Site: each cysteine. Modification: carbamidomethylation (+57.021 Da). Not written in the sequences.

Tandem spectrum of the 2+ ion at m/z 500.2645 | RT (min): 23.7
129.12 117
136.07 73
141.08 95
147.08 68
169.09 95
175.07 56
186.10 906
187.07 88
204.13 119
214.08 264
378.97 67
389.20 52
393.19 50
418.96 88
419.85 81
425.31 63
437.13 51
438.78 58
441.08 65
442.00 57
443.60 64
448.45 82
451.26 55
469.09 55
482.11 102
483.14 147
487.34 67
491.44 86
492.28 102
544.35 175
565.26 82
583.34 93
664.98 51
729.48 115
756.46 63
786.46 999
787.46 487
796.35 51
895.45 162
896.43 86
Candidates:
  NVGGQGPSVGK: confident
PTMs: none
Theoretical neutral mass: 998.5145 Da
Mass error: -0.1 ppm
Share of listed intensity explained: 61%
Bond coverage: 6 of 10
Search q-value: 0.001
Neutral mass: 998.514 Da
Specificity: one end was not made by the enzyme
Residues whose order the peaks leave open: N1-V2, G4-Q5, P7-V9
Peak identities: {"129.12": "y1-H2O", "147.08": "y1", "186.10": "a2", "204.13": "y2", "214.08": "b2", "487.34": "y5", "491.44": "precursor-H2O(2+)", "544.35": "y6", "729.48": "y8", "786.46": "y9", "787.46": "y9 isotope", "796.35": "b9"}

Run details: The enzyme used for digestion was trypsin. MS2 spectra: HCD, acquired on Orbitrap Fusion. Fragment tolerance: 0.5 m/z.